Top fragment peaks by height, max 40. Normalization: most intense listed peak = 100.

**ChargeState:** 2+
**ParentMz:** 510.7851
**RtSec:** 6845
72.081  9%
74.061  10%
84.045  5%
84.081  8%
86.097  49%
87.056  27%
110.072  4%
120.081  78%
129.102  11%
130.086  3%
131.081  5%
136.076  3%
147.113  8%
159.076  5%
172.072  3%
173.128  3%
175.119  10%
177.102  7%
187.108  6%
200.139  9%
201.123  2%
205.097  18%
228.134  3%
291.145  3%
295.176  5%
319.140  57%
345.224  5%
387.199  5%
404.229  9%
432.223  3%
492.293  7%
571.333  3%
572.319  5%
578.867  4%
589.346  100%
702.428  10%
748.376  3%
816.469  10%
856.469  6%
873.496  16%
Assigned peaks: y1 +R 175.119; y3 +GL 345.224; y4 +F 492.293; y5 +P 589.346; y5²⁺ 295.176; y6 +L 702.428; y7 +N 816.469; y8 +G 873.496; b2 +FG 205.097; b3 +N 319.140; b4 +L 432.223; y5-NH3 572.319; y8-NH3 856.469; a2 177.102; a3 291.145; a4 404.229; int. GN 172.072; int. NL-CO 200.139; int. NL 228.134; imm. L/I 86.097; imm. N 87.056; imm. F 120.081
Leading candidate: FGNLPFGLR
Probability correct: 0.99
Also possible: none
Modifications: none
Elemental formula: C49H73N13O11
Calculated mass: 1019.5553 Da
Intensity explained: 82%
Backbone bonds with an ion: 7 of 8
Order not shown by the fragments: G7-L8

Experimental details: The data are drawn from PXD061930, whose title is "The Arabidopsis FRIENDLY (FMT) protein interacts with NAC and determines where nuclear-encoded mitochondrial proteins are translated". The sample derives from Arabidopsis thaliana. The sample: material: seedlings; time: 8 days growth, 6 h biotin labelling; medium: liquid medium; extract: streptavidin-purified biotinylated proteins, on-bead trypsin digest. Digestion protease: trypsin. Measurements were performed with Q Exactive Plus as the instrument.